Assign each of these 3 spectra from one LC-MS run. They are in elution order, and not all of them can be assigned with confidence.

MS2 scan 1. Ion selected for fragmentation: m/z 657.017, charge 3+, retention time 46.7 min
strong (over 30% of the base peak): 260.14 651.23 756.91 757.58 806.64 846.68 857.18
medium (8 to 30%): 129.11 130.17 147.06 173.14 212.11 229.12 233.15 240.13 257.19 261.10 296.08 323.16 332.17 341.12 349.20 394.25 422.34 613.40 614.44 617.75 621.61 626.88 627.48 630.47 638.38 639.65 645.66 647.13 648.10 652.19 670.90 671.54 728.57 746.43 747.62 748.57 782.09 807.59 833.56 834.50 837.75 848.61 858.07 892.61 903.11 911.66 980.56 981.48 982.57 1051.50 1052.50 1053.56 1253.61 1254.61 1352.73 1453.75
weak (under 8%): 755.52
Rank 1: no reliable match
Observed mass: 1968.029 Da

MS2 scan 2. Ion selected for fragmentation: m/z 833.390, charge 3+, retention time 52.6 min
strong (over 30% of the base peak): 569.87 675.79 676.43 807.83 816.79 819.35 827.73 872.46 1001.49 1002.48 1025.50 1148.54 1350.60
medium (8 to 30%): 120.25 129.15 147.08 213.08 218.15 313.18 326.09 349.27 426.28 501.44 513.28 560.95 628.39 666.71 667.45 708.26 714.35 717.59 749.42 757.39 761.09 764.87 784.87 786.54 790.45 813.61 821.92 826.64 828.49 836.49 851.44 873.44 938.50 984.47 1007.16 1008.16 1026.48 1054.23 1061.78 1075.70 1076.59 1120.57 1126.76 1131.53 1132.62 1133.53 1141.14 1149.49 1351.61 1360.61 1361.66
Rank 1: [+43.0058]-LRFPAEDEFPDLSSHNNHMAK [very weak]
Observed mass: 2497.148 Da
Matched peaks: a1 or y1-H2O at 129.15; y1 at 147.08; y2 at 218.15; b2 at 313.18; y3 at 349.27; y7++ at 426.28; b8++ at 501.44; y9++ at 513.28; y10-H2O++ at 560.95; y10++ at 569.87; b5 at 628.39; y12++ at 675.79; y6 at 714.35; b18+++ at 717.59; y13++ at 749.42; b6 at 757.39; b20+++ at 784.87; precursor-H2O+++ at 827.73; y7 at 851.44; b7 at 872.46; b7 M+1 at 873.44; y8 at 938.50; b8-NH3 at 984.47; b8 at 1001.49; b8 M+1 at 1002.48; b17++ at 1007.16; y9 at 1025.50; y9 M+1 at 1026.48; b18++ at 1075.70; a9 or y10-H2O at 1120.57; b9-NH3 at 1131.53; b19++ at 1141.14; b9 at 1148.54; b9 M+1 at 1149.49; y12 at 1350.60; y12 M+1 at 1351.61; b11 at 1360.61; b11 M+1 at 1361.66

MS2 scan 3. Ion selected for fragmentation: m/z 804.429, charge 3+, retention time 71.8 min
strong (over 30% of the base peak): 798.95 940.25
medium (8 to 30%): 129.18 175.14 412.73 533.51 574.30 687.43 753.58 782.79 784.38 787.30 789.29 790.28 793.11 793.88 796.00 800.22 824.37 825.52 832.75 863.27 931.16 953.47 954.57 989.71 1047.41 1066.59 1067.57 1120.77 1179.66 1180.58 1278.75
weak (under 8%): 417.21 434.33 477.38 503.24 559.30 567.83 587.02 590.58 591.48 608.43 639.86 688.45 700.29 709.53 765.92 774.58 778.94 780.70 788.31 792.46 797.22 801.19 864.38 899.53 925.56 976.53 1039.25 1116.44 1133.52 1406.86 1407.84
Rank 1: [+43.0058]-KFDVNTSAVQVLIEHIGNLDR [weak]
Observed mass: 2410.265 Da
Matched peaks: y1 at 175.14; y7++ at 412.73; b3-NH3 at 417.21; b3 at 434.33; y8++ at 477.38; b9++ at 503.24; y5 at 574.30; y10++ at 590.58; y11++ at 639.86; y6 at 687.43; y6 M+1 at 688.45; y13++ at 753.58; y14++ at 789.29; y7 at 824.37; y7 M+1 at 825.52; y15++ at 832.75; b15++ at 863.27; y17-H2O++ at 931.16; y17++ at 940.25; y8 at 953.47; y8 M+1 at 954.57; y18++ at 989.71; y19++ at 1047.41; y9 at 1066.59; y9 M+1 at 1067.57; y20++ at 1120.77; b10 at 1133.52; y10 at 1179.66; y10 M+1 at 1180.58; y11 at 1278.75; y12 at 1406.86; y12 M+1 at 1407.84

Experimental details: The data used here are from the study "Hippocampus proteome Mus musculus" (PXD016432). The biological material was derived from Mus musculus. The protein sample was treated with trypsin for digestion. Precursors were fragmented using HCD; instrument: Orbitrap Fusion ETD. The fragment scans are low resolution (about ±0.5 m/z).